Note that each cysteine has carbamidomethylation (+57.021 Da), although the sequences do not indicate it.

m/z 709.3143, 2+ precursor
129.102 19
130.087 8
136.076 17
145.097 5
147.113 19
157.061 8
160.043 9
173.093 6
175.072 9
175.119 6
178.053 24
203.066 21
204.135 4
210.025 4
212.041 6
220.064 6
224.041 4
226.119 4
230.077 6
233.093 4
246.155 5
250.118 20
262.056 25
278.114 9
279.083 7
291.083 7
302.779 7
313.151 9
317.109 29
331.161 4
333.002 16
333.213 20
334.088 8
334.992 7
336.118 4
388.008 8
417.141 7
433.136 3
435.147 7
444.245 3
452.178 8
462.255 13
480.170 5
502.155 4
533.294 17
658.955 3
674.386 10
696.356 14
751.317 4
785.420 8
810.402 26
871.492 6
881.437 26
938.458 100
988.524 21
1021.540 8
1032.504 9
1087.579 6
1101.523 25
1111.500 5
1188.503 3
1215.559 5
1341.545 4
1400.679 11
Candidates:
- SDNYGANYAESVK (confident)
Modified residues: none
Calculated mass: 1416.6157 Da
Intensity explained: 57%
Backbone bonds with an ion: 10 of 12
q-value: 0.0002
Precursor neutral mass: 1416.614 Da
Order not shown by the fragments: S1-D2, S11-V12
Fragment assignments:
129.102 19 y1-H2O
130.087 8 y1-NH3
136.076 17 imm. Y
145.097 5 n/a
147.113 19 y1
157.061 8 n/a
160.043 9 n/a
173.093 6 n/a
175.072 9 a2
175.119 6 n/a
178.053 24 n/a
203.066 21 b2
204.135 4 n/a
210.025 4 n/a
212.041 6 n/a
220.064 6 n/a
224.041 4 n/a
226.119 4 n/a
230.077 6 int DN
233.093 4 n/a
246.155 5 n/a
250.118 20 int NY-CO
262.056 25 n/a
278.114 9 int NY
279.083 7 n/a
291.083 7 n/a
302.779 7 n/a
313.151 9 n/a
317.109 29 b3
331.161 4 n/a
333.002 16 n/a
333.213 20 y3
334.088 8 n/a
334.992 7 n/a
336.118 4 n/a
388.008 8 n/a
417.141 7 n/a
433.136 3 n/a
435.147 7 n/a
444.245 3 y4-H2O
452.178 8 a4
462.255 13 y4
480.170 5 b4
502.155 4 n/a
533.294 17 y5
658.955 3 n/a
674.386 10 n/a
696.356 14 y6
751.317 4 n/a
785.420 8 n/a
810.402 26 y7
871.492 6 n/a
881.437 26 y8
938.458 100 y9
988.524 21 n/a
1021.540 8 n/a
1032.504 9 n/a
1087.579 6 n/a
1101.523 25 y10
1111.500 5 n/a
1188.503 3 n/a
1215.559 5 y11
1341.545 4 n/a
1400.679 11 n/a

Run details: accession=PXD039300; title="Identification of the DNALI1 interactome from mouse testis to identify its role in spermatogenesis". organism=Mus musculus. Sample conditions: material: testis; genotype: Dnali1 knockout; treatment: anti-DNALI1 immunoprecipitation; extract: anti-DNALI1 immunoprecipitate; method: Orbitrap Fusion HCD DDA. Digest: trypsin. The software merged each recognised isotope cluster into one peak at charge 1.